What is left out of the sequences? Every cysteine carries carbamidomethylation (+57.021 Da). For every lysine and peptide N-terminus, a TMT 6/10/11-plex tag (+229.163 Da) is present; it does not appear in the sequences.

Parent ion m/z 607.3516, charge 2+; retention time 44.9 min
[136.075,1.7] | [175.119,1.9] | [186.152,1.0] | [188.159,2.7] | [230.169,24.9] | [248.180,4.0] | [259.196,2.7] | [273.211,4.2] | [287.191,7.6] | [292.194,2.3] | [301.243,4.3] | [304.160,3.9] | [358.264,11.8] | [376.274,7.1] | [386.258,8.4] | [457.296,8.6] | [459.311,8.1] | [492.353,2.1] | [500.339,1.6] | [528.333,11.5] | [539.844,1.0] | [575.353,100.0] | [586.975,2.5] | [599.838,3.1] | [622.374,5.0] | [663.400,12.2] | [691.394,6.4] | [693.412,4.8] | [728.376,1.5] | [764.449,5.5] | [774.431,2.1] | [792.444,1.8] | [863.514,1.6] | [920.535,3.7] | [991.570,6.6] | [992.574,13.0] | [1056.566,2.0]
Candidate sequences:
1. GVAAYM[Oxidation]K [99%]
Elemental formula: C49[13C]8H94N10[15N]2O14S | Precursor error: -4.6 ppm | Share of listed intensity explained: 79%
Peak labels:
  136.075 Y immonium
  230.169 cleaved tag
  259.196 a(1)
  287.191 b(1)
  358.264 a(2)
  376.274 y(1)
  386.258 b(2)
  457.296 b(3)
  459.311 y(2)-CH4SO
  500.339 a(4)
  528.333 b(4)
  575.353 precursor-CH4SO++
  622.374 y(3)-CH4SO
  663.400 a(5)
  691.394 b(5)
  693.412 y(4)-CH4SO
  764.449 y(5)-CH4SO
  774.431 b(6)-CH4SO
  863.514 y(6)-CH4SO

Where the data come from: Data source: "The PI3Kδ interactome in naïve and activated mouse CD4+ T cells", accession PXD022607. Species sampled: Mus musculus. The digest was prepared with trypsin. Mass spectrometer: Q Exactive Plus. Fragmentation method: HCD.